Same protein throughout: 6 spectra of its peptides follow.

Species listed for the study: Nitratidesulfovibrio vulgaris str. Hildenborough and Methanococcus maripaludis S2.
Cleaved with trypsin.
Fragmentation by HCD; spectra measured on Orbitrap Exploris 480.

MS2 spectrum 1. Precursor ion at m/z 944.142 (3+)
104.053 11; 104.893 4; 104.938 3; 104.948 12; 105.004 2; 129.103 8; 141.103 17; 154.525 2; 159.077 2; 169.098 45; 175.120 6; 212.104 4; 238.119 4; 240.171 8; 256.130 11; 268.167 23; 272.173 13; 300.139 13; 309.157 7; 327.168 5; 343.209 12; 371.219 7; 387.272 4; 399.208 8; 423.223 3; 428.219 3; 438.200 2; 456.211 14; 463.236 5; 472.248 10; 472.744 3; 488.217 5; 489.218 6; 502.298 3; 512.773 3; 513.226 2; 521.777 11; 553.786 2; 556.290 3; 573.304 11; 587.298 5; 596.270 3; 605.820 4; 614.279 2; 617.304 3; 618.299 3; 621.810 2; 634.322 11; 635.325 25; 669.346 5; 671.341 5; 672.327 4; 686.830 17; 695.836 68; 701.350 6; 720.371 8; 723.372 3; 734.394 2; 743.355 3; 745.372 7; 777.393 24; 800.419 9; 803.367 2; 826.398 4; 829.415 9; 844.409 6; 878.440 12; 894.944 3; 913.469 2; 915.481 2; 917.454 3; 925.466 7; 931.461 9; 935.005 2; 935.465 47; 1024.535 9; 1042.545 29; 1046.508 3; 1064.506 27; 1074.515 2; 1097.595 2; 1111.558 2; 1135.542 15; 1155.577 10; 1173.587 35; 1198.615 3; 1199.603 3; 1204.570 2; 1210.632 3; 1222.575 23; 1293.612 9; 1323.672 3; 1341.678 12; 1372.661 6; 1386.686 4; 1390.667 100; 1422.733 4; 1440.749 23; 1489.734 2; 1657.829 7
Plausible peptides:
- EIKAGEDTVVMPAVPASAEGTGFTEAPR, probability 99%
Peak annotations:
104.053	imm(M)
141.103	int(PA-CO)
159.077	int(AS)
169.098	int(PA)
175.120	y1
238.119	int(PAS-H2O)
256.130	int(PAS)
268.167	int(PAV)
272.173	y2
300.139	int(MPA)
327.168	int(PASA)
343.209	y3
399.208	int(VMPA)
456.211	int(PASAE)
463.236	b9-H2O^2
512.773	b10-H2O^2
521.777	b10^2
573.304	y5
587.298	b11^2
671.341	b13^2
686.830	y14-H2O^2
695.836	y14^2
720.371	y6
743.355	b7
745.372	y15^2
777.393	y7
826.398	b8-H2O
829.415	y17^2
844.409	b8
878.440	y8
894.944	y18^2
917.454	y9-H2O
925.466	b9-H2O
935.465	y9
1024.535	b10-H2O
1042.545	b10
1064.506	y10
1135.542	y11
1155.577	b11-H2O
1173.587	b11
1204.570	y12-H2O
1222.575	y12
1293.612	y13
1323.672	b13-H2O
1341.678	b13
1372.661	y14-H2O
1390.667	y14
1422.733	b14-H2O
1440.749	b14
1489.734	y15
1657.829	y17

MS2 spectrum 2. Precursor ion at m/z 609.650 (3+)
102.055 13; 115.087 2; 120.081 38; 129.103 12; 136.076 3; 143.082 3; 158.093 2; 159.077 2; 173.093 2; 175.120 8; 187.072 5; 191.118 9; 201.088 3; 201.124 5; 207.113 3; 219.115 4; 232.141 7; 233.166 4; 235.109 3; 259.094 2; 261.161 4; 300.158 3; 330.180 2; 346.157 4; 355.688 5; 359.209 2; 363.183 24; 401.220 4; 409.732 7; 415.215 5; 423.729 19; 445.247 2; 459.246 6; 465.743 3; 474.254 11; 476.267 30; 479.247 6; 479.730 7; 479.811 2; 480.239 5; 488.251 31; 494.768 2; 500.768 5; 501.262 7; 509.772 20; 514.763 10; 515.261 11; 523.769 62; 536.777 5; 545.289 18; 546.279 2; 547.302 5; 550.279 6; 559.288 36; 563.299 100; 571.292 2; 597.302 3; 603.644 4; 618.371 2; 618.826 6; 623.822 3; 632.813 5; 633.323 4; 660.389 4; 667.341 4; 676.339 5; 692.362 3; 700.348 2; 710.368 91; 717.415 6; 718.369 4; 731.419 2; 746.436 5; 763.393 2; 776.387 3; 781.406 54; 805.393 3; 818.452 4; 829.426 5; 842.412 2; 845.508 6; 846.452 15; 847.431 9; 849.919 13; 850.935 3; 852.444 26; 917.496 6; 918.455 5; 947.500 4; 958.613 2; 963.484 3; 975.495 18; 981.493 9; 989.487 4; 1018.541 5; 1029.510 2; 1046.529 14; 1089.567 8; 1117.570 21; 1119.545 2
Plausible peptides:
- KFRDLGEEAAFSLMGR, probability 99%
Peak annotations:
102.055	imm(E)
115.087	int(AA-CO)
120.081	imm(F)
143.082	int(AA)
158.093	y1-NH3
159.077	int(GE-CO)
173.093	int(EA-CO)
175.120	y1
187.072	int(GE)
191.118	int(AF-CO)
201.088	int(EA)
201.124	int(SL)
207.113	int(FS-CO)
219.115	int(AF)
232.141	y2
235.109	int(FS)
259.094	int(EE)
300.158	int(LGE)
346.157	y3-NH3
355.688	y6^2
359.209	b6^2
363.183	y3
415.215	b7-NH3^2
423.729	b7^2
476.267	y4
479.247	b8-H2O^2
488.251	b8^2
514.763	b9-H2O^2
515.261	b9-NH3^2
523.769	b9^2
545.289	y5-H2O
547.302	b4
550.279	b10-H2O^2
559.288	b10^2
563.299	y5
603.644	precursor-H2O^3
623.822	b11-H2O^2
660.389	b5
676.339	b12^2
692.362	y6-H2O
710.368	y6
763.393	y7-H2O
776.387	y14^2
781.406	y7
818.452	a7
829.426	b7-NH3
846.452	b7
849.919	y15^2
852.444	y8
947.500	a8
963.484	y9-H2O
975.495	b8
981.493	y9
1018.541	a9
1029.510	b9-NH3
1046.529	b9
1089.567	a10
1117.570	b10

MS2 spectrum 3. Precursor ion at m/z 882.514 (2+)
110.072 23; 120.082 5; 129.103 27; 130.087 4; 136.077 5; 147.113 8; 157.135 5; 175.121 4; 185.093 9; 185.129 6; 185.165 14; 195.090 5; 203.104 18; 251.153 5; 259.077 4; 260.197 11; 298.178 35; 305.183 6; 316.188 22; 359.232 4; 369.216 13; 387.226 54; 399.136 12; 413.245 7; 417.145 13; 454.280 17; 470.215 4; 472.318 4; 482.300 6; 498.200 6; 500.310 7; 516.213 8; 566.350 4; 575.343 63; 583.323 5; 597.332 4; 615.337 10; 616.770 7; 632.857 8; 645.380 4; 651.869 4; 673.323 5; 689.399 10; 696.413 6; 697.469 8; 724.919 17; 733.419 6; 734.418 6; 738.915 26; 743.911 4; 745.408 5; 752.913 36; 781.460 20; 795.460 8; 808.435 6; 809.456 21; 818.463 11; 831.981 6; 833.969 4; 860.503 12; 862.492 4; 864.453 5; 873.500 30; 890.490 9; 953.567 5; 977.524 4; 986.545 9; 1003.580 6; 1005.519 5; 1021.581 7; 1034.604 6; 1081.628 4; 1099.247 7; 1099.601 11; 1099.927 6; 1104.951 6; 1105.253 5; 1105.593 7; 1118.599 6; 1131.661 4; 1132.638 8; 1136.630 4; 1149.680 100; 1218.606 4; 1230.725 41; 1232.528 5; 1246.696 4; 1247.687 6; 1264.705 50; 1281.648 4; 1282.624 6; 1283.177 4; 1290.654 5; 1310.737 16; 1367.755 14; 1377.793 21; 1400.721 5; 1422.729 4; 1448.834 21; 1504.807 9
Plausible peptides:
- TTIAIDPVTRIEGHLK, probability 99%
Peak annotations:
110.072	imm(H)
129.103	y1-H2O
130.087	y1-NH3
147.113	y1
157.135	int(IA-CO)
185.093	b2-H2O
185.129	int(IA)
195.090	int(GH)
203.104	b2
251.153	int(HL)
260.197	y2
298.178	b3-H2O
316.188	b3
359.232	a4
369.216	b4-H2O
387.226	b4
413.245	int(IAID)
454.280	y4
472.318	a5
482.300	b5-H2O
500.310	b5
575.343	y10^2
583.323	y5
597.332	b6-H2O
615.337	b6
632.857	y11^2
689.399	y12^2
696.413	y6
724.919	y13^2
743.911	b14-H2O^2
752.913	b14^2
781.460	y14^2
809.456	b15^2
831.981	y15^2
873.500	precursor-H2O^2
1131.661	y10-H2O
1149.680	y10
1246.696	y11-H2O
1247.687	y11-NH3
1264.705	y11
1310.737	b12
1367.755	b13
1377.793	y12
1448.834	y13
1504.807	b14

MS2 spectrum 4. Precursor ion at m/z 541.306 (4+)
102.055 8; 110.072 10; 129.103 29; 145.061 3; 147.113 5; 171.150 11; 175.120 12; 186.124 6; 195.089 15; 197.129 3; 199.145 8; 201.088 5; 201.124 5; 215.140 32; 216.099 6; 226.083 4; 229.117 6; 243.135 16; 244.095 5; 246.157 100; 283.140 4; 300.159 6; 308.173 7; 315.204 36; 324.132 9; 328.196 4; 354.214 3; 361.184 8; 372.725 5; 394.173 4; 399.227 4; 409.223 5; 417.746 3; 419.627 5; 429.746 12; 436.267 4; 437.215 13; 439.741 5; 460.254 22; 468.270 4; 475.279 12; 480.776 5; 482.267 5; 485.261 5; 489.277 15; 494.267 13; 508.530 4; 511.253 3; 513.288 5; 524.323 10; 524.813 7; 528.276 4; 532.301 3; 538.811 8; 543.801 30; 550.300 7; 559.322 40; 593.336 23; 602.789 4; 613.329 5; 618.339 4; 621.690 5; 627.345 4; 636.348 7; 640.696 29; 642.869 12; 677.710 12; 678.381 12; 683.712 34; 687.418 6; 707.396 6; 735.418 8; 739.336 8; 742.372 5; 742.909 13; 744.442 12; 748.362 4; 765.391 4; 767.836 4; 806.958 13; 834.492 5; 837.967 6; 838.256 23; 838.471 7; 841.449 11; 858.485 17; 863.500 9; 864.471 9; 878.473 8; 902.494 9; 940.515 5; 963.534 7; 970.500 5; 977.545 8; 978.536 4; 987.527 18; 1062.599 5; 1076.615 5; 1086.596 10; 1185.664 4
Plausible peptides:
- IEGHLKAEVVVENGKVVDAR, probability 99%
Peak annotations:
102.055	imm(E)
110.072	imm(H)
171.150	int(VV-CO)
175.120	y1
186.124	int(GK)
195.089	int(GH)
199.145	int(VV)
201.088	int(AE)
201.124	int(EV-CO)
215.140	a2
216.099	int(EN-CO)
226.083	int(EN-H2O)
229.117	int(EV)
243.135	b2
244.095	int(EN)
246.157	y2
300.159	b3
308.173	int(GHL)
324.132	int(EGH)
361.184	y3
372.725	y7^2
399.227	int(AEVV)
409.223	a4
429.746	y8^2
436.267	int(GHLK)
437.215	b4
439.741	b8^2
460.254	y4
480.776	y18^4
485.261	y9-H2O^2
489.277	b9^2
494.267	y9^2
538.811	b10^2
543.801	y10^2
550.300	b5
559.322	y5
593.336	y11^2
621.690	y17^3
640.696	y18^3
642.869	y12^2
683.712	y19^3
687.418	y6
707.396	y13^2
742.909	y14^2
744.442	y7
806.958	y15^2
841.449	y8-NH3
858.485	y8
863.500	y16^2
878.473	b8
970.500	y9-NH3
977.545	b9
987.527	y9
1076.615	b10
1086.596	y10
1185.664	y11

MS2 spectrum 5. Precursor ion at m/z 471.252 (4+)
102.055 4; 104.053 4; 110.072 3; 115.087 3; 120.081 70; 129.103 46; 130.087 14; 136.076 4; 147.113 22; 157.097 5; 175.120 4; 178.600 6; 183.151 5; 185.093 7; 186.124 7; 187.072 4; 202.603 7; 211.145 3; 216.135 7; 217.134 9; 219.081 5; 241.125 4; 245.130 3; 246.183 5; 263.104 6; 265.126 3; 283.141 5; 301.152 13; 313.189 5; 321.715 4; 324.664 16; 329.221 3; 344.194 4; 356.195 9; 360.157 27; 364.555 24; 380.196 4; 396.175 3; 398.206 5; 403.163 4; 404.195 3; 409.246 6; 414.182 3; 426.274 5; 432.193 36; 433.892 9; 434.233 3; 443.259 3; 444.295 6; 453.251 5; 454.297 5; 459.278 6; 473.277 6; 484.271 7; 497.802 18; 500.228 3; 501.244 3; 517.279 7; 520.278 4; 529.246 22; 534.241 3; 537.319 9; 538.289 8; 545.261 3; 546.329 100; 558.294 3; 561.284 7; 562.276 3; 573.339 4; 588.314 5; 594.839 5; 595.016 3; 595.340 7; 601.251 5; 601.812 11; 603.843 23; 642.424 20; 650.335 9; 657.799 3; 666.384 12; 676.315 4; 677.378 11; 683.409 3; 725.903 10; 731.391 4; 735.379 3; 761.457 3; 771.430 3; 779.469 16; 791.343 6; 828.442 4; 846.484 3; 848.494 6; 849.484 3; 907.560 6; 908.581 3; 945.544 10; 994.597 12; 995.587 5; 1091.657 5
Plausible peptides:
- GKDMPFDPSKIKEYVK, probability 99%
Peak annotations:
102.055	imm(E)
104.053	imm(M)
120.081	imm(F)
129.103	y1-H2O
130.087	y1-NH3
136.076	imm(Y)
147.113	y1
157.097	int(PS-CO)
185.093	int(PS)
186.124	b2
216.135	int(SK)
217.134	int(PF-CO)
245.130	int(PF)
246.183	y2
263.104	int(FD)
265.126	b5^2
283.141	b3-H2O
301.152	b3
313.189	int(PSK)
329.221	int(SKI)
360.157	int(PFD)
364.555	y9^3
396.175	b7^2
404.195	a4
409.246	y3
414.182	b4-H2O
426.274	int(PSKI)
432.193	b4
484.271	y12^3
497.802	y8^2
520.278	y4-H2O
529.246	b5
537.319	y9-H2O^2
538.289	y4
546.329	y9^2
594.839	y10-H2O^2
595.340	y10-H2O^2 iso1
603.843	y10^2
666.384	y5
676.315	b6
677.378	y11^2
683.409	int(PSKIKE)
725.903	y12^2
761.457	y6-H2O
779.469	y6
791.343	b7
907.560	y7
994.597	y8
1091.657	y9

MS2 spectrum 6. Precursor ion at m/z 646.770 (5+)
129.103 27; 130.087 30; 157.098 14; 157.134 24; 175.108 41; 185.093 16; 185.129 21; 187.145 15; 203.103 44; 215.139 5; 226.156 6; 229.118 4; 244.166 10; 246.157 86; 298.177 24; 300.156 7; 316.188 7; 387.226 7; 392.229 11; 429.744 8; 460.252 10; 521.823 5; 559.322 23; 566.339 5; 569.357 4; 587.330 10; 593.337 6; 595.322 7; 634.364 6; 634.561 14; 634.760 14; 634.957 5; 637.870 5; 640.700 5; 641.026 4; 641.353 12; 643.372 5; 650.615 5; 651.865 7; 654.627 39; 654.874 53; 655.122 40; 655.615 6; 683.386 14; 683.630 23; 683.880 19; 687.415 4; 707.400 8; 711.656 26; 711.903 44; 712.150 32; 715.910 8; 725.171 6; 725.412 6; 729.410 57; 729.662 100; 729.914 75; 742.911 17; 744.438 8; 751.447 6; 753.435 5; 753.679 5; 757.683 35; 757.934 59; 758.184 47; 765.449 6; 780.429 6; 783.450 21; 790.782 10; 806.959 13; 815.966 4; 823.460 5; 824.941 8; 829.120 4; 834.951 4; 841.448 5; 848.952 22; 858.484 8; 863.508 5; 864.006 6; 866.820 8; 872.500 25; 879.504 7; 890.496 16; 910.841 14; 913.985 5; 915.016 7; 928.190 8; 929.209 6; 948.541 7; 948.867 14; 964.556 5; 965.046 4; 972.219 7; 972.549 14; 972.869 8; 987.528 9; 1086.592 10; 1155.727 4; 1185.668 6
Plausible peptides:
- TTIAIDPVTRIEGHLKAEVVVENGKVVDAR, probability 99%
Peak annotations:
175.108	a2
185.093	b2-H2O
203.103	b2
246.157	y2
298.177	b3-H2O
300.156	int(AID)
316.188	b3
387.226	b4
429.744	y8^2
460.252	y4
559.322	y5
593.337	y11^2
634.364	y12-NH3^2
640.700	y18^3
643.372	precursor-NH3^5
687.415	y6
707.400	y13^2
742.911	y14^2
744.438	y7
806.959	y15^2
841.448	y8-NH3
858.484	y8
863.508	y16^2
864.006	y16^2 iso1
872.500	y24^3
910.841	y25^3
948.541	y26^3
972.219	y27^3
972.549	y27^3 iso1
987.528	y9
1086.592	y10
1185.668	y11

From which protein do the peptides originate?
Periplasmic [NiFe] hydrogenase large subunit (hysA, Q72AS3, Nitratidesulfovibrio vulgaris).

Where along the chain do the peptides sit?
TTIAIDPVTRIEGHLK (17-32), TTIAIDPVTRIEGHLKAEVVVENGKVVDAR (17-46), IEGHLKAEVVVENGKVVDAR (27-46), GKDMPFDPSKIKEYVK (270-285), KFRDLGEEAAFSLMGR (359-374), EIKAGEDTVVMPAVPASAEGTGFTEAPR (395-422).

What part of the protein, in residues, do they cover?
They account for 90 of the protein's 510 residues (18%).